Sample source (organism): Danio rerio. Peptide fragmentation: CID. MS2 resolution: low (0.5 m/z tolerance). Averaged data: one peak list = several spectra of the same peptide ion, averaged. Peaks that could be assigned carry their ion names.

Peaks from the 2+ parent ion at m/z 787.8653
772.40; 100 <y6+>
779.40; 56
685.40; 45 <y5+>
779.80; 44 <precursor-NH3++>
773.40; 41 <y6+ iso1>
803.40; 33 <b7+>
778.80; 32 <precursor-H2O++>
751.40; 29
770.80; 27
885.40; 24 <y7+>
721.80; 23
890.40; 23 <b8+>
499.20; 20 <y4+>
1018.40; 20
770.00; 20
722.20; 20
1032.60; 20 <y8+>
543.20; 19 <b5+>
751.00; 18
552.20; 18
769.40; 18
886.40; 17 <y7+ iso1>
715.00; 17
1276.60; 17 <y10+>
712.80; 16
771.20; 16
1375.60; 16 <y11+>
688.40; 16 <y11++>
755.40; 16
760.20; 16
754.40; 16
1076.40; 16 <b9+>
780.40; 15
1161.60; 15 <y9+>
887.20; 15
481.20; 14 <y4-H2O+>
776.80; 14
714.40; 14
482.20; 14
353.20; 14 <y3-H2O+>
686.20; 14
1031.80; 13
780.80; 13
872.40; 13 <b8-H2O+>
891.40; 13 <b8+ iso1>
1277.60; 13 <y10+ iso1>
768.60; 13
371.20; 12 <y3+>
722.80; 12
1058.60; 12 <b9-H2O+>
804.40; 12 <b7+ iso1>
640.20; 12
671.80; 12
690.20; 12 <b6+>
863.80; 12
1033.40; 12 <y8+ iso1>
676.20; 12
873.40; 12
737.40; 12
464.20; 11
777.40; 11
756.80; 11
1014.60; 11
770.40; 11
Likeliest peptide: AQVDEFLSWQHTN, 99%
Modified residues: none | Theoretical neutral mass: 1573.7161 Da | Intensity explained: 51% | Backbone bonds with an ion: 9 of 12